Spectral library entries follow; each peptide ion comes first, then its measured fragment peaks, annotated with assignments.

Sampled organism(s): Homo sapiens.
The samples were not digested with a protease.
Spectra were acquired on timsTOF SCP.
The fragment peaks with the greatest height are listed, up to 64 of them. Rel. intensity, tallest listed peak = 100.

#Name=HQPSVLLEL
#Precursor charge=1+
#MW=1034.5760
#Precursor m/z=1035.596
M/Z | rel_int | Ion
:-: | :-: | :-:
249.1040 | 2 | 
266.1310 | 24 | b2
284.1640 | 6 | internal-PSV
300.1900 | 2 | internal-SVL
320.1710 | 2 | 
367.2020 | 5 | 
369.2530 | 7 | 
374.2320 | 2 | y3
384.2270 | 2 | 
395.1930 | 6 | 
397.2470 | 36 | internal-PSVL
410.2610 | 2 | 
412.2340 | 3 | 
432.2020 | 2 | b4-H2O
450.2090 | 9 | b4
480.2860 | 2 | 
482.3350 | 8 | 
486.2470 | 2 | 
487.3080 | 3 | y4
492.2990 | 9 | 
497.3140 | 5 | 
508.2760 | 16 | 
510.3300 | 40 | internal-PSVLL
521.2840 | 5 | a5
524.3070 | 2 | 
525.2890 | 5 | 
531.2720 | 12 | b5-H2O
533.2710 | 7 | 
534.3040 | 2 | 
549.2780 | 35 | b5
572.3110 | 2 | 
586.3830 | 2 | y5
611.3830 | 2 | 
615.3540 | 2 | 
618.3370 | 2 | 
621.3640 | 12 | 
634.3700 | 7 | a6
638.3860 | 6 | 
639.3710 | 38 | internal-PSVLLE
644.3520 | 5 | b6-H2O
645.3460 | 9 | b6-NH3
647.3910 | 3 | 
657.3810 | 7 | 
662.3620 | 46 | b6
674.4170 | 2 | 
713.4150 | 2 | 
724.4680 | 2 | 
741.4180 | 3 | 
747.4480 | 6 | a7
750.4040 | 2 | 
751.4620 | 3 | 
758.4200 | 4 | b7-NH3
767.4320 | 2 | 
770.4680 | 100 | y7
772.4750 | 4 | 
775.4490 | 41 | b7
791.4020 | 3 | 
880.5190 | 12 | y8-H2O
886.4650 | 3 | b8-H2O
898.5290 | 10 | y8
900.5330 | 2 | 
904.4920 | 27 | b8
1000.5430 | 4 | 
1017.5710 | 8 | precursor-H2O
$$$$
Conf.: very high

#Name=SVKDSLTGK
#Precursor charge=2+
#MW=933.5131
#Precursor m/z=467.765
M/Z | rel_int | Ion
:-: | :-: | :-:
413.8100 | 7 | 
418.2660 | 1 | y4
431.8210 | 1 | 
445.2490 | 1 | 
458.6540 | 1 | 
459.7420 | 2 | 
505.3000 | 2 | y5
559.2870 | 1 | 
582.2830 | 3 | 
602.3230 | 2 | y6-H2O
620.3250 | 10 | y6
630.3320 | 2 | b6
712.3660 | 2 | 
730.3540 | 2 | 
731.3570 | 3 | 
748.4220 | 23 | y7
770.4050 | 2 | b8-H2O
805.4110 | 1 | 
806.4230 | 2 | 
847.4770 | 2 | y8
916.5010 | 3 | 
929.8830 | 3 | 
933.1570 | 1 | 
933.9580 | 2 | 
934.5220 | 100 | precursor
936.4940 | 17 | 
$$$$
Conf.: very high

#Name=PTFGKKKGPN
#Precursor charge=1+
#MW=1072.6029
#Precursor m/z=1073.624
M/Z | rel_int | Ion
:-: | :-: | :-:
199.1110 | 2 | b2
259.1110 | 2 | 
287.1350 | 4 | y3
296.2170 | 2 | 
328.1730 | 3 | 
333.1920 | 3 | internal-FGK
398.2110 | 2 | 
415.2320 | 16 | y4
442.3140 | 8 | internal-GKKK
444.2470 | 3 | 
461.2910 | 3 | internal-FGKK
462.3010 | 5 | 
498.3190 | 2 | 
505.2910 | 2 | 
513.2840 | 2 | b5-H2O
517.2790 | 2 | 
528.3270 | 6 | 
531.2940 | 31 | b5
540.3640 | 3 | 
543.3280 | 39 | y5
548.3120 | 5 | 
554.3390 | 2 | 
562.3400 | 3 | 
572.3220 | 4 | 
585.3130 | 2 | 
590.3920 | 3 | 
591.2860 | 2 | 
594.3080 | 2 | 
614.4020 | 3 | 
629.2250 | 2 | 
633.3260 | 2 | 
641.3790 | 15 | b6-H2O
646.4030 | 3 | 
659.3890 | 76 | b6
671.4160 | 5 | y6
690.4260 | 2 | 
714.3590 | 2 | 
728.4530 | 3 | y7
742.4270 | 3 | 
743.4730 | 6 | 
747.3740 | 2 | 
769.4710 | 9 | b7-H2O
771.0770 | 2 | 
787.4830 | 100 | b7
800.3910 | 2 | 
807.3990 | 2 | 
816.5160 | 2 | a8
826.5020 | 9 | b8-H2O
833.4190 | 3 | 
844.5110 | 41 | b8
854.4900 | 2 | 
875.5210 | 8 | y8
885.5010 | 2 | 
941.5550 | 8 | b9
956.5250 | 2 | 
959.5620 | 12 | 
986.5400 | 3 | 
1029.5930 | 13 | 
1038.5750 | 5 | 
1047.5000 | 4 | 
1055.5900 | 31 | precursor-H2O
1076.4990 | 2 | 
1077.4070 | 2 | 
1078.2410 | 2 | 
$$$$
Conf.: very high